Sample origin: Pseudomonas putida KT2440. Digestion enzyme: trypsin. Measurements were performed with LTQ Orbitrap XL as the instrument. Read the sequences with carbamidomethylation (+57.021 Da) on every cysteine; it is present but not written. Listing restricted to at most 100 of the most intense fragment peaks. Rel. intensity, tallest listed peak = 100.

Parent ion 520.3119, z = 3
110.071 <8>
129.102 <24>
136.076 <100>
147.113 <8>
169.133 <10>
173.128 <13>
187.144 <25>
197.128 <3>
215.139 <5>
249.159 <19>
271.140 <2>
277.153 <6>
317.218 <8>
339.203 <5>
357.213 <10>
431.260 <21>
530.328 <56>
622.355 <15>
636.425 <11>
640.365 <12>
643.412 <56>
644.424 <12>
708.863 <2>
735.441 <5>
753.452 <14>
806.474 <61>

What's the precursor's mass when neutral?
Take the m/z, subtract 1.00728, multiply what remains by 3, and you get 1557.914 Da.

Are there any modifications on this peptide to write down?
No, there is none to report.

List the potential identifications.
1. EKVPVSIYLVNGIK	near certain

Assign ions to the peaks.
[(129.102, "y1-H2O"), (136.076, "immonium Y"), (147.113, "y1"), (169.133, "VP-CO internal"), (197.128, "VP internal"), (249.159, "IY-CO internal"), (271.140, "VNG internal"), (277.153, "IY internal"), (317.218, "y3"), (339.203, "b3-H2O"), (357.213, "b3"), (431.260, "y4"), (530.328, "y5"), (622.355, "b6-H2O"), (640.365, "b6"), (643.412, "y6"), (735.441, "b7-H2O"), (753.452, "b7"), (806.474, "y7")]

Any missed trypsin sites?
Total missed: 1 (after K2).

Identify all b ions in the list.
b3, b6 and b7.

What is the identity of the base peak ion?
The annotation at m/z 136.076 is immonium Y, which stands for the immonium ion of tyrosine.

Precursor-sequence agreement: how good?
The deviation from the calculated m/z of 520.3116 is +0.5 ppm.